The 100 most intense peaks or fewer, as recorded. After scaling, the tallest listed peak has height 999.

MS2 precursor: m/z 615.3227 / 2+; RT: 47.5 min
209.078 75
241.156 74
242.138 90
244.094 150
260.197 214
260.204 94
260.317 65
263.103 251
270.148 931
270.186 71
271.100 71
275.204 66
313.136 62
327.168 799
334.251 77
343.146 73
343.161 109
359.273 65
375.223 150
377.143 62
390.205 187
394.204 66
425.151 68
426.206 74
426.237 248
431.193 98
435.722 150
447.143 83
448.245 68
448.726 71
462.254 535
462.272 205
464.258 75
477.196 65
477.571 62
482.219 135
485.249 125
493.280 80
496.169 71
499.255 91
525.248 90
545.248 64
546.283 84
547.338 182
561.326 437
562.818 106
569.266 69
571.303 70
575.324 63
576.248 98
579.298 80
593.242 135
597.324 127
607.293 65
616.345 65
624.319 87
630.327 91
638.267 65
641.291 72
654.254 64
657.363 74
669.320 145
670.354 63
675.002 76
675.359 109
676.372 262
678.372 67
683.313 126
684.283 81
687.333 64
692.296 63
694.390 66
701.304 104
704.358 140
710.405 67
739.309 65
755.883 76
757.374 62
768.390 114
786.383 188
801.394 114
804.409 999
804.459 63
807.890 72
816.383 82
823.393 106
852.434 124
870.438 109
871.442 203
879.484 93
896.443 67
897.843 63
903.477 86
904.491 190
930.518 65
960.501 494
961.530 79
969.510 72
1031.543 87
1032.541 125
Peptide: (fo)-GLAGVENVSDLK
Confidence in the match: 90%
Calculated mass: 1228.6299 Da
Bonds covered: 9 of 11
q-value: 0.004
Observed mass: 1228.631 Da
Stretches of unproven order: G1-L2, L11-K12
Labelled peaks: 244.094 -> EN internal, 260.197 -> y(2), 270.148 -> b(3), 327.168 -> b(4), 343.161 -> VEN internal, 375.223 -> y(3), 426.237 -> b(5), 462.254 -> y(4), 561.326 -> y(5), 657.363 -> y(6)-H2O, 669.320 -> b(7), 675.359 -> y(6), 768.390 -> b(8), 804.409 -> y(7), 903.477 -> y(8), 960.501 -> y(9), 1031.543 -> y(10)

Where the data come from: Protease: trypsin. MS/MS acquired on timsTOF Pro.